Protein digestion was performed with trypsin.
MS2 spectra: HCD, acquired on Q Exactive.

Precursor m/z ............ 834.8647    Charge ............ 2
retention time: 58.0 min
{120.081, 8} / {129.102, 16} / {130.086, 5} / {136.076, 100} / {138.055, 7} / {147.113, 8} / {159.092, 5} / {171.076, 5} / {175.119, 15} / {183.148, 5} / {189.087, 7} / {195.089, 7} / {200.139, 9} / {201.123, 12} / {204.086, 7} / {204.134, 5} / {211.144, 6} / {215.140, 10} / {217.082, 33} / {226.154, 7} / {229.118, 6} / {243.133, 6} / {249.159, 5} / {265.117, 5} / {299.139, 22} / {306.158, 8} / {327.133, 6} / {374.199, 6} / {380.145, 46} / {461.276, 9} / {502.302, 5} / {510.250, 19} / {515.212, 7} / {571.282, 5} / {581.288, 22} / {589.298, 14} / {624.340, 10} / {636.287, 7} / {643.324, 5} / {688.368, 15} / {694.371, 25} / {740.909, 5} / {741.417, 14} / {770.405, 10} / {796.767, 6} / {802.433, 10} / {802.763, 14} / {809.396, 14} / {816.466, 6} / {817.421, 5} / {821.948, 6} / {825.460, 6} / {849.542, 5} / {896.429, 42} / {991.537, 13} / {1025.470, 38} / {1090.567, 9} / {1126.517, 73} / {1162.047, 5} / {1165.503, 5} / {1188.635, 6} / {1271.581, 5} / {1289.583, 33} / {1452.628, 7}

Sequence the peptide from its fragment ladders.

The precursor at m/z 834.8647, charge 2+, has a neutral mass of 1667.715 Da.

y ladder, starting at 19.018 for water plus a proton, read from the C-terminus:
y1 175.119: +156.101 = R
y2 306.158: +131.039 = M
y4 510.250: +204.092 = a gap consistent with F + G
y5 581.288: +71.038 = A
y6 694.371: +113.083 = L/I
y7 809.396: +115.025 = D
y8 896.429: +87.033 = S
y9 1025.470: +129.041 = E
y10 1126.517: +101.047 = T
y11 1289.583: +163.066 = Y
Subtracting the last y ion from MH+: 379.14 = a stretch of undetermined residues

From a start of one proton (1.007), the b ions read from the N-terminal end:
b2 217.082: +216.075 = a gap consistent with D + T, or E + S
b3 380.145: +163.063 = Y

These steps get as far as <gap 216.075>YYTESDLA<gap 204.092>MR, leaving the gaps open. Leu and Ile weigh the same, so both are written L.

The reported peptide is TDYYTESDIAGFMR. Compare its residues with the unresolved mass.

216.075 = TD (calculated 216.075)
204.092 = GF (calculated 204.090)
Whole peptide: calculated 1667.714 Da, measured 1667.715.

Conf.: 0.99
Ion assignments: 175.119 y1, 306.158 y2, 510.250 y4, 581.288 y5, 694.371 y6, 809.396 y7, 896.429 y8, 1025.470 y9, 1126.517 y10, 1289.583 y11, 217.082 b2, 380.145 b3, 1271.581 y11-18, 636.287 y11-18^2, 189.087 a2, 201.123 internal DI-28, 229.118 internal DI, 265.117 internal YT, 299.139 internal YY-28, 327.133 internal YY, 120.081 immonium F, 136.076 immonium Y